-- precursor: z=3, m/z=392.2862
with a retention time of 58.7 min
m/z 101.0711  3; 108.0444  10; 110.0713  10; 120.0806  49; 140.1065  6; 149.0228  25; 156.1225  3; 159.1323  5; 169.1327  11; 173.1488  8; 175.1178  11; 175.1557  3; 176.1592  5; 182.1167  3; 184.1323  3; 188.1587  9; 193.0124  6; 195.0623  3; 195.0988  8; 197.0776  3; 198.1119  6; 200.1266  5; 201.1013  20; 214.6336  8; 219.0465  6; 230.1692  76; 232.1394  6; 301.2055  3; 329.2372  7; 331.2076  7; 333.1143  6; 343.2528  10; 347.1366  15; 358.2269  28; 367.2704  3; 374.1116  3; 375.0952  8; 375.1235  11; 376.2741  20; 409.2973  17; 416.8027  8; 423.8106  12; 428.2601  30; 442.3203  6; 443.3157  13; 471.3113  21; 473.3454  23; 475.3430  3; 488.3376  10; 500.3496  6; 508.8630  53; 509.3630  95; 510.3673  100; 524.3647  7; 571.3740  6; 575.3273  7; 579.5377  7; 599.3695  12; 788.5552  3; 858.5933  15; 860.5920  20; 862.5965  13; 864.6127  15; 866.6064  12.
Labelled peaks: no ion series assigned
Suggested sequence: unknown

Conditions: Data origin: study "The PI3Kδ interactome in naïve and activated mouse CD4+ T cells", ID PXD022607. The analysed material came from Mus musculus. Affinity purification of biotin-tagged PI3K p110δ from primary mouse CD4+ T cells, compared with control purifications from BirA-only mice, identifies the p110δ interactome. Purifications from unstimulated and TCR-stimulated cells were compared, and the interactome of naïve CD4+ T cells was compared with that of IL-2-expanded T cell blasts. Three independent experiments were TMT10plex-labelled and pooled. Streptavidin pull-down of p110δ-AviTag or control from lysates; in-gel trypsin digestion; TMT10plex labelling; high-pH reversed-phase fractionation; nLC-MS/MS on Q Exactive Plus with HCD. The sample: material: CD4+ T cell blasts; extract: streptavidin affinity purification; mixed: p110δ-AviTag vs control pull-down, unstimulated vs TCR-stimulated. Digestion protease: trypsin. Measured on Q Exactive Plus (HCD).